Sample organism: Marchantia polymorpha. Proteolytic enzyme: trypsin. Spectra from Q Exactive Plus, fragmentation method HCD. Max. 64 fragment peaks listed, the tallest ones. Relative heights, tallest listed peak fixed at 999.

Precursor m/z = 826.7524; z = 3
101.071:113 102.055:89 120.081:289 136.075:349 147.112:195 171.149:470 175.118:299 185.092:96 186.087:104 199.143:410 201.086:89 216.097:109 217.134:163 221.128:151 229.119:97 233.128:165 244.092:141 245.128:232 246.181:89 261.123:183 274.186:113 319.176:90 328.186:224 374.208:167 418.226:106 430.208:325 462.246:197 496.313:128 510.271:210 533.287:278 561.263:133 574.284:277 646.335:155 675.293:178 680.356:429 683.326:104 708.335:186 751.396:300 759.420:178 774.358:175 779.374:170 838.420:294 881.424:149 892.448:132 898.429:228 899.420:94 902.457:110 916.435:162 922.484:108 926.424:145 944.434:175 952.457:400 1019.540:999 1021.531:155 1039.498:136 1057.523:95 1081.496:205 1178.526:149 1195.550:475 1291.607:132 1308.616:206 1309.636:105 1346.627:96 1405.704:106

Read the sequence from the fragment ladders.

Precursor at m/z 826.7524 and 3+, hence neutral mass 2477.235 Da.

Here is the y series, read from the C-terminus and starting from water plus a proton (19.018):
y1 175.118: +156.100 = R
y2 274.186: +99.068 = V
y4 462.246: +188.060 = a gap consistent with G + M, or S + T
y5 533.287: +71.041 = A
y6 680.356: +147.069 = F
y7 751.396: +71.040 = A
y8 838.420: +87.024 = S
y9 952.457: +114.037 = N
y10 1081.496: +129.039 = E
y11 1195.550: +114.054 = N
y12 1308.616: +113.066 = L/I
From: last y ion; to: whole peptide (MH+); difference: 1169.63 = a stretch of undetermined residues

Starting from a proton (1.007), the b series reads from the N-terminus:
b2 199.143: +198.136 = a gap consistent with V + V
b3 328.186: +129.043 = E
b? 675.293: +347.107 = a stretch of undetermined residues
b? 944.434: +269.141 = a stretch of undetermined residues
b? 1057.523: +113.089 = L/I

b 1057.523 plus y 1308.616 differs from the neutral mass plus two protons by 113.11 = L/I

From these steps alone: [198.136 Da]E[347.107 Da][269.141 Da]LLLNENSAFA[188.060 Da]VR. Each L may be isoleucine.

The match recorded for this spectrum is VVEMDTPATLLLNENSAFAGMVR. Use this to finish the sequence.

198.136 Da is VV, whose residues add up to 198.137.
347.107 Da is MDT, whose residues add up to 347.115.
269.141 Da is PAT, whose residues add up to 269.138.
188.060 Da is GM, whose residues add up to 188.062.
Peptide mass: 2477.229 Da (calculated).

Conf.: 99%
What each peak is:
- 1195.550: y11
- 171.149: a2
- 680.356: y6
- 199.143: b2
- 952.457: y9
- 751.396: y7
- 175.118: y1
- 838.420: y8
- 120.081: Imm-F
- 533.287: y5
- 328.186: b3
- 1308.616: y12
- 1081.496: y10
- 462.246: y4
- 675.293: b6
- 944.434: b9
- 916.435: a9
- 1178.526: y11-NH3
- 926.424: b9-H2O
- 244.092: NE internal
- 1039.498: b10-H2O
- 1291.607: y12-NH3
- 496.313: PATLL internal
- 274.186: y2
- 902.457: y17++
- 216.097: NE-CO internal
- 229.119: VE internal
- 1057.523: b10
- 102.055: Imm-E